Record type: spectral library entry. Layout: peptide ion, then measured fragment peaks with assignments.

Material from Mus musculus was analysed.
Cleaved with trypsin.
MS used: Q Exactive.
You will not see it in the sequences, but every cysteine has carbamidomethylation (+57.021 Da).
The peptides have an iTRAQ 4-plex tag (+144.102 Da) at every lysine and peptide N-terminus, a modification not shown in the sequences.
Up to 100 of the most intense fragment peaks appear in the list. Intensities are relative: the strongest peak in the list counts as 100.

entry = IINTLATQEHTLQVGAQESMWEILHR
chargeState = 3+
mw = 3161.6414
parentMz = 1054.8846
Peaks
101.071 <24> = imm. Q
110.071 <69> = imm. H
120.081 <63>
126.055 <27>
127.086 <13>
129.066 <17>
136.076 <50>
138.055 <25>
141.102 <15>
145.108 <66> = whole tag
155.081 <40>
157.060 <11>
159.092 <37> = imm. W
167.081 <15>
167.118 <13>
169.097 <24>
169.134 <20>
172.108 <15>
175.119 <53> = y1
181.097 <11>
183.149 <24>
186.087 <11>
195.112 <20>
197.128 <19>
199.107 <10>
201.123 <12>
204.087 <16>
211.144 <21>
212.103 <31>
213.087 <19>
215.139 <18>
216.098 <14>
217.134 <11>
221.103 <18>
226.118 <100>
227.102 <14>
228.134 <14> = int. VGA
228.183 <10>
230.113 <17>
230.198 <15> = a1
233.128 <15>
235.119 <11>
238.118 <15>
239.114 <25>
240.098 <28>
240.134 <12>
252.134 <18>
257.124 <22> = int. GAQ
258.193 <48> = b1
266.150 <10>
268.166 <15>
283.140 <12>
291.214 <84>
298.085 <23>
309.157 <17>
311.171 <12>
323.171 <13>
325.187 <19>
350.145 <11>
353.128 <34>
354.177 <62>
371.278 <18> = b2
388.268 <16>
408.223 <11>
425.261 <22> = y3
429.125 <50>
476.293 <10>
477.291 <12>
482.238 <13>
485.321 <23> = b3
500.199 <28>
502.197 <11>
528.194 <31>
529.196 <36>
538.347 <23> = y4
558.374 <10> = a4
568.357 <21> = b4-H2O
575.331 <21>
586.369 <22> = b4
589.305 <11>
610.297 <15>
633.352 <30> = b10^2+
642.282 <14>
661.861 <14>
674.869 <12> = b11-H2O^2+
681.444 <14> = b5-H2O
683.874 <19> = b11^2+
699.450 <25> = b5
714.426 <10>
770.490 <29> = b6
791.443 <15>
886.440 <11>
984.512 <12> = y7
1071.546 <26> = y8
1128.642 <10> = b9
1200.582 <14> = y9
1328.640 <12> = y10
1399.676 <11> = y11
1456.694 <40> = y12
1556.767 <13>
ID confidence: 99%

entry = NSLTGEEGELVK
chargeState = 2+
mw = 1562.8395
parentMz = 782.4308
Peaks
101.071 <3>
102.091 <2>
105.114 <2>
109.059 <2>
110.071 <11>
120.080 <7>
136.075 <15>
145.109 <47> = whole tag
146.860 <3>
149.342 <3>
149.587 <5>
149.597 <6>
149.607 <9>
149.617 <13>
149.639 <17>
149.649 <10>
149.659 <3>
149.670 <4>
149.690 <3>
156.078 <4>
158.093 <4>
159.076 <8>
162.135 <3>
175.119 <26>
178.211 <7>
187.071 <4>
202.132 <3>
219.079 <7>
226.091 <4>
228.181 <7>
230.114 <10>
230.198 <5>
233.128 <4>
240.097 <4>
246.191 <4>
258.192 <13>
259.152 <16> = b1
260.136 <6>
272.069 <6>
286.150 <5>
291.215 <100> = y1
296.162 <5>
313.150 <6>
317.157 <11>
318.187 <5> = a2
332.164 <9>
346.184 <15> = b2
357.261 <4>
388.195 <8>
389.197 <9>
390.283 <22> = y2
398.141 <12>
414.249 <4>
425.245 <5>
431.274 <14> = a3
433.241 <5>
441.257 <6> = b3-H2O
451.246 <39>
459.268 <12> = b3
469.178 <8>
503.369 <11> = y3
509.224 <6>
515.295 <5>
516.327 <8>
536.285 <14>
542.305 <9> = b4-H2O
546.274 <8>
552.293 <13>
553.295 <41> = y9^2+
560.316 <5> = b4
589.268 <5>
590.364 <6>
605.147 <4>
606.319 <6>
623.329 <5>
624.332 <18>
650.310 <5>
681.355 <16>
688.688 <4>
689.429 <7> = y5
691.397 <7>
700.072 <4>
738.375 <24>
746.382 <15> = b6
764.393 <41>
765.384 <7>
855.443 <8>
887.958 <4>
961.485 <4>
1004.532 <8> = y8
1061.484 <5> = b9
1105.595 <7> = y9
1117.637 <6>
1141.555 <7>
1419.748 <7>
ID confidence: 90%

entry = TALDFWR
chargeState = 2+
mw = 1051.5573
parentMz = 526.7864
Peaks
101.071 <1>
102.055 <2>
110.071 <4>
112.087 <2> = imm. R-NH3
120.081 <14> = imm. F
124.087 <2>
130.065 <4>
132.081 <1>
136.076 <10>
145.108 <11> = whole tag
145.114 <2>
156.054 <1>
158.093 <9> = y1-NH3
159.092 <28> = imm. W
163.119 <3>
169.133 <2>
173.092 <3>
173.128 <1>
175.087 <2>
175.119 <36> = y1
178.211 <1>
187.087 <2>
197.129 <2>
198.087 <2>
201.123 <1> = int. LD-CO
202.131 <2>
215.139 <1>
216.146 <2>
218.161 <13> = a1
229.119 <2> = int. LD
246.157 <11> = b1
258.195 <2>
289.200 <1> = a2
291.215 <10>
299.151 <2>
300.155 <4> = int. ALD
306.160 <3> = int. FW-CO
315.215 <7>
317.194 <8> = b2
327.144 <5>
328.187 <2>
334.155 <4> = int. FW
344.171 <16> = y2-NH3
361.199 <4> = y2
362.251 <4>
376.187 <1> = int. LDF
378.247 <5>
383.194 <1>
399.718 <1>
400.306 <2>
401.203 <3>
402.284 <5> = a3
404.299 <1>
420.256 <1>
423.199 <3>
427.252 <2>
428.299 <10>
430.244 <1>
430.278 <9> = b3
438.283 <3>
447.224 <1> = int. ALDF
447.304 <1>
466.288 <3>
473.231 <2>
475.338 <1>
486.309 <1>
491.238 <5> = y3-NH3
499.253 <4>
501.279 <2>
504.774 <2>
508.267 <57> = y3
517.781 <4> = precursor-H2O^2+
520.278 <2>
536.285 <2>
537.288 <2>
544.306 <2>
545.305 <44> = b4
548.272 <3>
557.342 <2>
558.266 <3>
558.346 <3>
560.241 <3>
579.377 <2>
606.265 <3> = y4-NH3
623.294 <10> = y4
642.305 <1>
644.358 <2>
656.408 <2>
657.332 <3>
657.414 <2>
664.380 <4> = a5
673.327 <1>
692.375 <11> = b5
736.378 <9> = y5
807.415 <35> = y6
864.436 <9>
890.451 <5>
891.442 <4>
908.463 <100>
919.445 <1>
ID confidence: 99%